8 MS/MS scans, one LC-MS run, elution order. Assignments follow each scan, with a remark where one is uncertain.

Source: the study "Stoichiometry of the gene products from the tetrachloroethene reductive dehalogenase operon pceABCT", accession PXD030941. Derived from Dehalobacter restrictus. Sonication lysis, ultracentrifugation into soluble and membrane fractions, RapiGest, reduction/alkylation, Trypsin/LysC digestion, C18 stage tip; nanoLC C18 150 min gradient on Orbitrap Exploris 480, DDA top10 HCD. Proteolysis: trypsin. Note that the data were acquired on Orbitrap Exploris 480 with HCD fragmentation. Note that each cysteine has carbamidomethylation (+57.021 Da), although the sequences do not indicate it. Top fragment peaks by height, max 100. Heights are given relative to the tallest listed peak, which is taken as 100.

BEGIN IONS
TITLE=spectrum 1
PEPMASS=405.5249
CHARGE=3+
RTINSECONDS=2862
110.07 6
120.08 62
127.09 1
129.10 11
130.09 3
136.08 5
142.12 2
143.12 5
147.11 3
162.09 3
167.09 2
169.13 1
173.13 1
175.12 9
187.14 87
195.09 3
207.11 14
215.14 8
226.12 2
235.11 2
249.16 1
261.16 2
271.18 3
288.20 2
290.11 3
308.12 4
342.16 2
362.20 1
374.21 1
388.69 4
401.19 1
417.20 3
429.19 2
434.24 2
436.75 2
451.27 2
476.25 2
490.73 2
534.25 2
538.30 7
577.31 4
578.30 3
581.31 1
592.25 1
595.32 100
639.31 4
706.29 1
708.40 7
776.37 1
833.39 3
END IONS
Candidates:
#1 FSFGHYNTNK (99%)
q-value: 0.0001
Ion assignments: 110.07 imm(H), 120.08 imm(F), 129.10 y1-H2O, 130.09 y1-NH3, 136.08 imm(Y), 147.11 y1, 207.11 a2, 235.11 b2, 261.16 y2, 342.16 int. FGH, 362.20 y3, 388.69 y6^2+, 417.20 y7^2+, 429.19 int. SFGH, 476.25 y4, 490.73 y8^2+, 534.25 y9^2+, 639.31 y5, 776.37 y6, 833.39 y7
Further peaks fit a co-eluting peptide: TLGSYIR, 2+, precursor 405.23. Ions: 175.12 y1, 215.14 b2, 288.20 y2, 451.27 y3, 538.30 y4, 595.32 y5, 708.40 y6

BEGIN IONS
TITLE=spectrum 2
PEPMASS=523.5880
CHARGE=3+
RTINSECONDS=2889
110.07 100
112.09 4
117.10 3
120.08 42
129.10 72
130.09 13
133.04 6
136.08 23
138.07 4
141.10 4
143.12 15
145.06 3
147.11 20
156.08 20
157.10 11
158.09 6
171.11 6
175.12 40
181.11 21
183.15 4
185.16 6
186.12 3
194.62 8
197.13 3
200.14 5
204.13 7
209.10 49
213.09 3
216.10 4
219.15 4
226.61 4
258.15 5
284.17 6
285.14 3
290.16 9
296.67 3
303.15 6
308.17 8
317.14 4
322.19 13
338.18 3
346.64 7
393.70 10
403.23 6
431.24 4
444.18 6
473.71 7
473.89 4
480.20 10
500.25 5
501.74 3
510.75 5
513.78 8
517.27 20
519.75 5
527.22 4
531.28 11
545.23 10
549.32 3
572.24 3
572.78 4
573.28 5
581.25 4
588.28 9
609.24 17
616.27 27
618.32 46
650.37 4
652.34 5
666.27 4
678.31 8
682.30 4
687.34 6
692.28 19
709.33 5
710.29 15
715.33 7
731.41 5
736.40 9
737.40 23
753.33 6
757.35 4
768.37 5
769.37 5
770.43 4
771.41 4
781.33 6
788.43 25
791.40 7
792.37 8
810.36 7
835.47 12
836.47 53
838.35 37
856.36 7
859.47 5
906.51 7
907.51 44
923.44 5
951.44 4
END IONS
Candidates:
#1 RCYETAGLTNLDR (99%)
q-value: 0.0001
Ion assignments: 112.09 imm(R-NH3), 133.04 imm(C(cam)), 136.08 imm(Y), 158.09 y1-NH3, 175.12 y1, 317.14 b2, 346.64 b5-H2O^2+, 403.23 y3, 480.20 b3, 500.25 y4-NH3, 517.27 y4, 581.25 a4, 609.24 b4, 618.32 y5, 682.30 a5, 692.28 b5-H2O, 710.29 b5, 731.41 y6, 753.33 a6, 781.33 b6, 788.43 y7, 810.36 a7, 838.35 b7, 859.47 y8, 923.44 a8, 951.44 b8

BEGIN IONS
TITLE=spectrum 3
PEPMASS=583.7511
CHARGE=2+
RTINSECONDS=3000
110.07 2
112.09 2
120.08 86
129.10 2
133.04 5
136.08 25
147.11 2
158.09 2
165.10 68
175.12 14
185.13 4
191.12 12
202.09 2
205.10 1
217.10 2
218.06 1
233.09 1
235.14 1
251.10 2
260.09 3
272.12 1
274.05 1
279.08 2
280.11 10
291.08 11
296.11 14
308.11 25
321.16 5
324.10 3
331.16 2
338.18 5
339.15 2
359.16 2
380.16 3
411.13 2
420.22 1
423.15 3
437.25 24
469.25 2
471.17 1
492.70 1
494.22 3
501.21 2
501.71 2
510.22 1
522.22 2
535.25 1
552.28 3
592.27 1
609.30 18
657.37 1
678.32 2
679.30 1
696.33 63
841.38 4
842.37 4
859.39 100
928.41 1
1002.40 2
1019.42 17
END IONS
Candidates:
#1 FCYSGDVYR (99%)
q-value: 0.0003
Ion assignments: 112.09 imm(R-NH3), 120.08 imm(F), 133.04 imm(C(cam)), 136.08 imm(Y), 158.09 y1-NH3, 175.12 y1, 233.09 int. YS-H2O, 251.10 int. YS, 260.09 int. SGD, 272.12 int. GDV, 280.11 a2, 296.11 int. CY-CO, 308.11 b2, 321.16 y2-NH3, 324.10 int. CY, 338.18 y2, 359.16 int. SGDV, 411.13 int. CYS, 420.22 y3-NH3, 423.15 int. YSGD, 437.25 y3, 471.17 b3, 501.21 y8-H2O^2+, 501.71 y8-H2O^2+ isotope, 510.22 y8^2+, 535.25 y4-NH3, 552.28 y4, 592.27 y5-NH3, 609.30 y5, 678.32 y6-H2O, 679.30 y6-NH3, 696.33 y6, 841.38 y7-H2O, 842.37 y7-NH3, 859.39 y7, 1002.40 y8-NH3, 1019.42 y8

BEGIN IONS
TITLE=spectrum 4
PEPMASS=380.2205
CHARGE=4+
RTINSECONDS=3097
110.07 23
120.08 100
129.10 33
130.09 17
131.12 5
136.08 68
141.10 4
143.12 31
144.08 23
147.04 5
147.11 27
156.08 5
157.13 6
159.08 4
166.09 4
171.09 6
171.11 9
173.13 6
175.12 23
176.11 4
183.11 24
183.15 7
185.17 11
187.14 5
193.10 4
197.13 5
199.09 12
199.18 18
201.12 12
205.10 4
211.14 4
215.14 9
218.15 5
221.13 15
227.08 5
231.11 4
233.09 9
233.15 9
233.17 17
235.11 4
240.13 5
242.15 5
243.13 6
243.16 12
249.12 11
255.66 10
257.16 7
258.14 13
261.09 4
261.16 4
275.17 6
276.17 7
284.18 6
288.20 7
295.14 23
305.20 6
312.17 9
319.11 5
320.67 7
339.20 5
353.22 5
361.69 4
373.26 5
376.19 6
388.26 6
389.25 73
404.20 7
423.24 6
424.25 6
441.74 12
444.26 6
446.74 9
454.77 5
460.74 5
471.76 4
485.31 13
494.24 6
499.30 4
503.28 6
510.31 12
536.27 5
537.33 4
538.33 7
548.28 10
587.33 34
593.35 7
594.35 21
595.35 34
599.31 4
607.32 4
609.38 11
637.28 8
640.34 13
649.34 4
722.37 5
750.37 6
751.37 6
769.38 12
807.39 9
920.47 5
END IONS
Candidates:
#1 GIAYHHAGLLPLQK (99%)
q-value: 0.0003
Ion assignments: 110.07 imm(H), 129.10 y1-H2O, 130.09 y1-NH3, 136.08 imm(Y), 143.12 a2, 147.11 y1, 171.11 b2, 242.15 b3, 243.16 y4^2+, 257.16 y2-H2O, 258.14 y2-NH3, 275.17 y2, 339.20 int. PLQ, 388.26 y3, 404.20 b8^2+, 460.74 b9^2+, 485.31 y4, 722.37 a7, 750.37 b7, 807.39 b8, 920.47 b9

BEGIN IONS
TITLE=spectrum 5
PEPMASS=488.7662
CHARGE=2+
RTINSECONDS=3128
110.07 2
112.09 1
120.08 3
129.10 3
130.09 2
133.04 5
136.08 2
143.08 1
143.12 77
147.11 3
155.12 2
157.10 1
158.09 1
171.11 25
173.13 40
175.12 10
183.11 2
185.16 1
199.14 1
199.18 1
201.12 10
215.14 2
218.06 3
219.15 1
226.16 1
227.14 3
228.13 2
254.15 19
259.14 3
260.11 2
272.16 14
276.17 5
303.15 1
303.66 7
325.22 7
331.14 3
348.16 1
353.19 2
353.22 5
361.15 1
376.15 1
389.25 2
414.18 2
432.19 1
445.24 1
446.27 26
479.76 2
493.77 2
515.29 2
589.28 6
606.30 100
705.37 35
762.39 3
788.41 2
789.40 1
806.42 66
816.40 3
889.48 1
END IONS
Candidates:
#1 GITVCGLTR (99%)
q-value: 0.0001
Ion assignments: 112.09 imm(R-NH3), 133.04 imm(C(cam)), 143.12 a2, 158.09 y1-NH3, 171.11 b2, 173.13 int. TV-CO, 175.12 y1, 183.11 int. TV-H2O, 201.12 int. TV, 215.14 int. IT, 218.06 int. CG, 254.15 b3-H2O, 259.14 y2-NH3, 260.11 int. VC, 272.16 b3, 276.17 y2, 303.66 y5^2+, 331.14 int. CGL, 353.19 y6^2+, 353.22 b4-H2O, 361.15 int. TVC, 389.25 y3, 432.19 int. CGLT, 446.27 y4, 479.76 precursor-H2O^2+, 589.28 y5-NH3, 606.30 y5, 705.37 y6, 788.41 y7-H2O, 789.40 y7-NH3, 806.42 y7

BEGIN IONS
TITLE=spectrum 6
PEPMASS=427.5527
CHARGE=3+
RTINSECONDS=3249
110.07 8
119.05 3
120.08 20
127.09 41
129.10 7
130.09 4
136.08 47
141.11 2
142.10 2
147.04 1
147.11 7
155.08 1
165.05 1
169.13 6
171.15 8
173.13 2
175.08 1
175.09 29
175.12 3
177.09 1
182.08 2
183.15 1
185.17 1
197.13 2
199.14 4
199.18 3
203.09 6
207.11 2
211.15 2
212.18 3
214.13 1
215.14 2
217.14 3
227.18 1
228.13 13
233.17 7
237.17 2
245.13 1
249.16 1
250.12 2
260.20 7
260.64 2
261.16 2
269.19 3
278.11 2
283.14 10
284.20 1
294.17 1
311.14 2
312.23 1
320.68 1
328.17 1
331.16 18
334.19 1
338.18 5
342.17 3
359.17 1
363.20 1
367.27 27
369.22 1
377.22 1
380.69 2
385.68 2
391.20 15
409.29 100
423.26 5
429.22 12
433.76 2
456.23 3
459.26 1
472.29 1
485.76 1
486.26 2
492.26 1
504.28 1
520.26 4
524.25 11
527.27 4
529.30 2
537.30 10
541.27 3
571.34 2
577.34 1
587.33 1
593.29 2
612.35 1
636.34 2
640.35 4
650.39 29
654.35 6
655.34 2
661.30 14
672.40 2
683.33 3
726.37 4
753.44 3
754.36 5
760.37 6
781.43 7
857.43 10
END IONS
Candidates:
#1 YFIPVHGEYR (60%)
#2 YFLPVHGEYR (40%)
Leucine and isoleucine cannot be told apart here.
Ion assignments for the leading candidate: 110.07 imm(H), 120.08 imm(F), 136.08 imm(Y), 175.12 y1, 283.14 a2, 311.14 b2, 331.16 y5^2+, 334.19 int. PVH, 338.18 y2, 380.69 y6^2+, 429.22 y7^2+, 485.76 y8^2+, 524.25 y4, 661.30 y5, 760.37 y6, 857.43 y7

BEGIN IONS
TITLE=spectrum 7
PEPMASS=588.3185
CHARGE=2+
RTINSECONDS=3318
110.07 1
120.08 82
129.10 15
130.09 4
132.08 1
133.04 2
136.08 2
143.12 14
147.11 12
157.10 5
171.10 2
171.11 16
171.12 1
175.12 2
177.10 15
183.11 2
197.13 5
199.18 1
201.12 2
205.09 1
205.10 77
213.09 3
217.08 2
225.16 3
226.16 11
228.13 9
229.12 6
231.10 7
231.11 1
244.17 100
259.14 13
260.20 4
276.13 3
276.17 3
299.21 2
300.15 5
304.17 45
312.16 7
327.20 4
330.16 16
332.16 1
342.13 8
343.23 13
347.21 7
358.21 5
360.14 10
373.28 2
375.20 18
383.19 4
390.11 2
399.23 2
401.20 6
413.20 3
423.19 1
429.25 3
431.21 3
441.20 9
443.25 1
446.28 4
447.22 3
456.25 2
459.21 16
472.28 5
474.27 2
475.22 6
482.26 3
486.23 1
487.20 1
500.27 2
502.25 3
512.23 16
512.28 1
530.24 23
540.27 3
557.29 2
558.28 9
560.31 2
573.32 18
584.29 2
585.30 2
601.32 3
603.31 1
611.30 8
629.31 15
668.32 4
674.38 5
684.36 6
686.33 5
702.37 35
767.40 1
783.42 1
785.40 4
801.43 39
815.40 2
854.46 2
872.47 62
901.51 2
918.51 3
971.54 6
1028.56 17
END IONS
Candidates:
#1 FGVAVETEVPK (99%)
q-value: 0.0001
Ion assignments: 120.08 imm(F), 129.10 y1-H2O, 130.09 y1-NH3, 143.12 int. VA-CO, 147.11 y1, 157.10 int. GV, 171.11 int. VA, 177.10 a2, 197.13 int. VP, 201.12 int. VE-CO, 205.10 b2, 213.09 int. ET-H2O, 226.16 y2-H2O, 228.13 int. GVA, 229.12 int. VE, 231.10 int. ET, 244.17 y2, 276.17 a3, 300.15 int. AVE, 304.17 b3, 312.16 int. VET-H2O, 327.20 int. GVAV, 330.16 int. VET, 342.13 int. ETE-H2O, 343.23 y3, 347.21 a4, 360.14 int. ETE, 375.20 b4, 399.23 int. VAVE, 401.20 int. AVET, 446.28 a5, 459.21 int. VETE, 472.28 y4, 474.27 b5, 573.32 y5, 585.30 b6-H2O, 603.31 b6, 684.36 y6-H2O, 702.37 y6, 783.42 y7-H2O, 801.43 y7, 815.40 b8-H2O, 854.46 y8-H2O, 872.47 y8, 971.54 y9, 1028.56 y10

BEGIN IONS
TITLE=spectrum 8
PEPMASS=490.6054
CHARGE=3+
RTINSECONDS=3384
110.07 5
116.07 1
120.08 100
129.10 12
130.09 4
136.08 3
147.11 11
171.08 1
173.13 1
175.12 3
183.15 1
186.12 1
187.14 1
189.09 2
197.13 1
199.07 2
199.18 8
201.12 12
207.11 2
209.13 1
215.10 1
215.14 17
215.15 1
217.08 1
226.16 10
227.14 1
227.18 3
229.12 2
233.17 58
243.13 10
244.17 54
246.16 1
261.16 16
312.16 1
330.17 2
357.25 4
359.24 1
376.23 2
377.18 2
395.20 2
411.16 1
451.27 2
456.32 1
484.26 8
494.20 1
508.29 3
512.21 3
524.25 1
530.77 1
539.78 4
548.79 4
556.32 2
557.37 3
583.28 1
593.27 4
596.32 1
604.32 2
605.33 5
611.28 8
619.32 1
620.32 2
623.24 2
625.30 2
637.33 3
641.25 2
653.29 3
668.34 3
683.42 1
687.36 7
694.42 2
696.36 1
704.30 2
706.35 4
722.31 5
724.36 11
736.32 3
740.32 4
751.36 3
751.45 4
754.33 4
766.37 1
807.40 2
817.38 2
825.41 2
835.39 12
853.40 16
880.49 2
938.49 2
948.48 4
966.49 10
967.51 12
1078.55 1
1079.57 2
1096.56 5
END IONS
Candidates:
#1 FLLESEGHTVIPK (99%)
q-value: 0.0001
Ion assignments: 110.07 imm(H), 120.08 imm(F), 129.10 y1-H2O, 130.09 y1-NH3, 147.11 y1, 173.13 int. TV-CO, 189.09 int. ES-CO, 199.07 int. ES-H2O, 199.18 int. LL-CO, 201.12 int. TV, 215.14 int. LE-CO, 217.08 int. ES, 226.16 y2-H2O, 227.14 y2-NH3, 227.18 int. LL, 233.17 a2, 243.13 int. LE, 244.17 y2, 261.16 b2, 312.16 int. LES-H2O, 330.17 int. LES, 357.25 y3, 376.23 y7^2+, 395.20 int. GHTV, 411.16 int. SEGH, 451.27 int. HTVI, 456.32 y4, 484.26 y9^2+, 539.78 y10-H2O^2+, 548.79 y10^2+, 557.37 y5, 596.32 y11-H2O^2+, 605.33 y11^2+, 694.42 y6, 751.45 y7, 880.49 y8, 967.51 y9, 1078.55 y10-H2O, 1096.56 y10